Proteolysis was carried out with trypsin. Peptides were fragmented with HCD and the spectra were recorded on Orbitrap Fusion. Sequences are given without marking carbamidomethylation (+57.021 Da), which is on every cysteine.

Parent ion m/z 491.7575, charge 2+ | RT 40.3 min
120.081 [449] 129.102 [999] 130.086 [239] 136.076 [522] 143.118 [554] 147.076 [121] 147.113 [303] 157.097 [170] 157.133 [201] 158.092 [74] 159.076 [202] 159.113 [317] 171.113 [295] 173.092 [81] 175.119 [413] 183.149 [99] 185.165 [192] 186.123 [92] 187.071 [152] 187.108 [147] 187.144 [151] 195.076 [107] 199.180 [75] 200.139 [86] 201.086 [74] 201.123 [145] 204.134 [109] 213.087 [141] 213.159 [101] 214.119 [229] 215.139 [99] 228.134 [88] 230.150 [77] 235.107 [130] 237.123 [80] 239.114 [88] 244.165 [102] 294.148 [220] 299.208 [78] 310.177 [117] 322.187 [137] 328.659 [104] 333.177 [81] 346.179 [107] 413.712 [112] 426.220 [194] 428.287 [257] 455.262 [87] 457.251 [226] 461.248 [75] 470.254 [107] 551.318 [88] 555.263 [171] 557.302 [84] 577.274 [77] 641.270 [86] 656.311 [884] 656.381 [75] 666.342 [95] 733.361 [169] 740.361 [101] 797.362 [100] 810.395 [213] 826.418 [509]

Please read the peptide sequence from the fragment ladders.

The uncharged mass of the precursor at m/z 491.7575 (2+) is 981.500 Da.

Beginning at water plus a proton (19.018), read the y ions from the C-terminus:
y1 175.119: +156.101 = R
y3 426.220: +251.101 = maybe H + N; order not shown
y4 555.263: +129.043 = E
y5 656.311: +101.048 = T
y7 826.418: +170.107 = maybe A + V, or G + L/I; order not shown
Final y -> MH+: 156.09 = maybe R, or G + V; order not shown

We read the b series from the N-terminus, starting from a proton (1.007):
b(n) 157.097: +156.090 = maybe R, or G + V; order not shown
b(n) 214.119: +57.022 = G

b 214.119 plus y 656.311 differs from the neutral mass plus two protons by 113.08 = L/I

Result: <gap 156.090>GLTE<gap 251.101>R, incomplete where a mass is shown. I and L are not distinguished.

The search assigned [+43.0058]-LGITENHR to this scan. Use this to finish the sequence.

[+43.0058]-L accounts for the 156.090 gap (calc. 156.090).
NH accounts for the 251.101 gap (calc. 251.102).
Calculated mass 981.499 Da; observed 981.500 Da.

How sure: 85%
Ion assignments: 175.119 -> y1, 426.220 -> y3, 555.263 -> y4, 656.311 -> y5, 328.659 -> y5(2+), 826.418 -> y7, 413.712 -> y7(2+), 157.097 -> b1, 214.119 -> b2, 158.092 -> y1-NH3, 129.102 -> a1, 186.123 -> a2, 299.208 -> a3